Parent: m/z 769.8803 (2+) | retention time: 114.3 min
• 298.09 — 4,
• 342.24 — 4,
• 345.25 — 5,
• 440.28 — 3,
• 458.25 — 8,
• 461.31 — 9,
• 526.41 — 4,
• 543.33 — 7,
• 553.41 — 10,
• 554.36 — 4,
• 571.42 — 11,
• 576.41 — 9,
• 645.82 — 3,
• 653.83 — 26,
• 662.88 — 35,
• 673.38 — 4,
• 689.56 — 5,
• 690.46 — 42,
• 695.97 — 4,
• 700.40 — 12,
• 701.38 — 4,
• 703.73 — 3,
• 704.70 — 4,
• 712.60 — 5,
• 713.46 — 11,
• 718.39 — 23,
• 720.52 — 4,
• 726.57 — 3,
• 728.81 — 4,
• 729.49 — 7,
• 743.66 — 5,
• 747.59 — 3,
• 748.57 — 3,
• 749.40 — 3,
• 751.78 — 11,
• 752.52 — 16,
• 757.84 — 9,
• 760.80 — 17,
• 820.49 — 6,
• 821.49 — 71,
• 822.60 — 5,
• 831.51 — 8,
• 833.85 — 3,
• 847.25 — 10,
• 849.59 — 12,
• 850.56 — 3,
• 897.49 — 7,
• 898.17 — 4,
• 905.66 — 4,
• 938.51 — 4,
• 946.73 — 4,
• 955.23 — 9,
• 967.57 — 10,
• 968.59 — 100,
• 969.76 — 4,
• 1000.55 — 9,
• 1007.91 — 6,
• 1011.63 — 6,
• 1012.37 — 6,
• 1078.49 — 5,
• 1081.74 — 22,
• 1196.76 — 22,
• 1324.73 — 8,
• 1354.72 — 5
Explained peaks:
ion	m/z
y3 +YLR[Label:13C(6)15N(4)]	461.31
y4 +D	576.41
y5 +N	690.46
y6 +M	821.49
y7 +F	968.59
y8 +L	1081.74
y9 +D	1196.76
y10 +Q	1324.73
y10^2	662.88
y11^2 +T	713.46
b4	458.25
b5 +L	571.42
b6 +F	718.39
b7 +M	849.59
b9 +ND	1078.49
b11 +YL	1354.72
y5-NH3	673.38
b4-H2O	440.28
b5-H2O	553.41
b6-H2O	700.40
b7-H2O	831.51
a5	543.33
precursor-H2O^2	760.80
y6 M+1	822.60
b7 M+1	850.56
y7 M+1	969.76
Top candidate: LTQDLFMNDYLR[Label:13C(6)15N(4)] (prob. 99%)
PTMs: a heavy SILAC label on R12
Theoretical neutral mass: 1537.7474 Da
Backbone bonds with an ion: 10 of 11
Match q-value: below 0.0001
Taxon: Staphylococcus aureus
Residues the ladder does not order: Y10-L11

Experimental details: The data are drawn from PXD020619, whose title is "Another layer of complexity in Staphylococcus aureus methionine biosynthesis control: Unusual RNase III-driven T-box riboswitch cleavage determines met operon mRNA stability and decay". The analysed material came from Staphylococcus aureus subsp. aureus str. Newman. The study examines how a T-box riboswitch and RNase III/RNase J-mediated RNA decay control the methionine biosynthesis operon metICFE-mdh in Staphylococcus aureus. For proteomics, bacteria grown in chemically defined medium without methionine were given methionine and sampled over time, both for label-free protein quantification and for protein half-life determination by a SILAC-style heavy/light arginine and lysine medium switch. Peptides were generated by digestion with trypsin. The peptide ions were fragmented by CID. The fragment scans are low resolution (about ±0.5 m/z).